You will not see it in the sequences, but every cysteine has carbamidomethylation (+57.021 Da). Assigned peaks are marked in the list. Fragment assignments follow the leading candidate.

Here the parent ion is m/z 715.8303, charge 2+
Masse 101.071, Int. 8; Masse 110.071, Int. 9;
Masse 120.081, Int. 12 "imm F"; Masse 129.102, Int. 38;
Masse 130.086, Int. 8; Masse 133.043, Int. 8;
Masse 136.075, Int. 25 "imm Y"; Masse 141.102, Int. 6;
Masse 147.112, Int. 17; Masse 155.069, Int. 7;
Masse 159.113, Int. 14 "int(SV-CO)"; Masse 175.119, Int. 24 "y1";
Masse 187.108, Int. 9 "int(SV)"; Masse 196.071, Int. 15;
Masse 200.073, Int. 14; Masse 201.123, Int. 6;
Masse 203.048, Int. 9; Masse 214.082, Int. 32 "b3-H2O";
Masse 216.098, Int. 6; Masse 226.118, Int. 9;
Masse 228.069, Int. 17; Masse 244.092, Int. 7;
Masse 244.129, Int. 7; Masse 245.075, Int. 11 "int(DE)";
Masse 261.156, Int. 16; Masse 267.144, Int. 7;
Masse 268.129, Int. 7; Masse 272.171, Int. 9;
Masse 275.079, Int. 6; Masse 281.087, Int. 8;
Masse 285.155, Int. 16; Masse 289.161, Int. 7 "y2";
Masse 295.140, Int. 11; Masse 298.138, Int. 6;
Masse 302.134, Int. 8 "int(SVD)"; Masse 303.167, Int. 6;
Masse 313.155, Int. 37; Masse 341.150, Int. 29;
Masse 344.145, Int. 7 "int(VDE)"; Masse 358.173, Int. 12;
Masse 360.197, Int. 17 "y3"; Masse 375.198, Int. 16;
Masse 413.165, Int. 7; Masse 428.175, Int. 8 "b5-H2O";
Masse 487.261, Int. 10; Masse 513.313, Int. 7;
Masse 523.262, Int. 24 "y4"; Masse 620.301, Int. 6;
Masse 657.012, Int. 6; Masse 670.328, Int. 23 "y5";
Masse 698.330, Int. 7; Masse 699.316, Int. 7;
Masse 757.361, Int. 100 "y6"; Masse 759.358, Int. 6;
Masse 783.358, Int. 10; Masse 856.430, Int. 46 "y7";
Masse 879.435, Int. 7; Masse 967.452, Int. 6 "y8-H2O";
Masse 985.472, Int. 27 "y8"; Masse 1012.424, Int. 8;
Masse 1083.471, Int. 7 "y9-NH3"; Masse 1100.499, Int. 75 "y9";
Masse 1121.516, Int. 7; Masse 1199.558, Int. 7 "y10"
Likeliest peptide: GSSVDEVSFYANR
Match confidence: 99%
Modified residues: none | Chemical formula: C61H91N17O23 | Error: -0.9 ppm | Cleavages seen: 10 of 12 | Order taken from the database: G1-S3

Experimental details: The sample was obtained from Homo sapiens. Conditions of this sample: material: ejaculated spermatozoa. Frag. method: HCD.